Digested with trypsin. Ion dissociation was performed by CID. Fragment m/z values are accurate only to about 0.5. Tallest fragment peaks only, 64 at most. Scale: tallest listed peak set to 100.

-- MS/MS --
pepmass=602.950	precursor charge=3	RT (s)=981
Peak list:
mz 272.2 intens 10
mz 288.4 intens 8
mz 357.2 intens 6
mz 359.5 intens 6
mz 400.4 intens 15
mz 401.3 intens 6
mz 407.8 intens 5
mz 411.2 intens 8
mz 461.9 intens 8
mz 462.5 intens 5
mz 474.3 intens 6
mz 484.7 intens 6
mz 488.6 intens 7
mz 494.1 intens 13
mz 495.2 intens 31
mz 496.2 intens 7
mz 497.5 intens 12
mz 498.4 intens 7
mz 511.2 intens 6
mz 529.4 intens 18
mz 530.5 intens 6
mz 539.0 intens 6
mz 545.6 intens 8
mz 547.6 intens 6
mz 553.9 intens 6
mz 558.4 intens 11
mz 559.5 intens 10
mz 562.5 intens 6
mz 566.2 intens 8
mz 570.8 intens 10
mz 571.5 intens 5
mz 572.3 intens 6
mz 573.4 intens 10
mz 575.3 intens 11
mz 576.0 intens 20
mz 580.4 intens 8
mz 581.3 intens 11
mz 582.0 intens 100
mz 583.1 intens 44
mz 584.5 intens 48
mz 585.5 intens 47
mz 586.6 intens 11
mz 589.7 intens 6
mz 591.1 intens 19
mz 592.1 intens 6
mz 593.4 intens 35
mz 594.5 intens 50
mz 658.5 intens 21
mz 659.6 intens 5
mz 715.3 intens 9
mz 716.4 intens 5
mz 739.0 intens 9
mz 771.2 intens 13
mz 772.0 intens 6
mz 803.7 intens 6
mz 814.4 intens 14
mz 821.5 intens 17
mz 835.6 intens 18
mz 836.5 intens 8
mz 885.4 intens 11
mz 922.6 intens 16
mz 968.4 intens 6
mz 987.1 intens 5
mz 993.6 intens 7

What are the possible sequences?
HEM[+15.9949]TEAVATYEEKPR
Match confidence: near certain
Competing matches: none close

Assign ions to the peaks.
658.5 -> y5, 529.4 -> y4, 835.6 -> y14++, 821.5 -> y6, 922.6 -> y7, 400.4 -> y3, 814.4 -> b7, 494.1 -> b9++, 771.2 -> y13++, 497.5 -> y8++, 885.4 -> b8, 575.3 -> b10++, 272.2 -> y2, 573.4 -> y10-H2O++, 715.3 -> b6, 411.2 -> y6++, 461.9 -> y7++, 993.6 -> y8, 401.3 -> y3 iso1, 530.5 -> y4 iso1, 716.4 -> b6 iso1, 659.6 -> y5 iso1, 407.8 -> b7++

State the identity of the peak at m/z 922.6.
Ion y7 is the peak at m/z 922.6: the last 7 residues (TYEEKPR), charge 1+.

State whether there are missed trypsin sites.
None.

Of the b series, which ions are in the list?
b6, b7, b8, b9 and b10.

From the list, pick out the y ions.
y2, y3, y4, y5, y6, y7, y8, y13 and y14.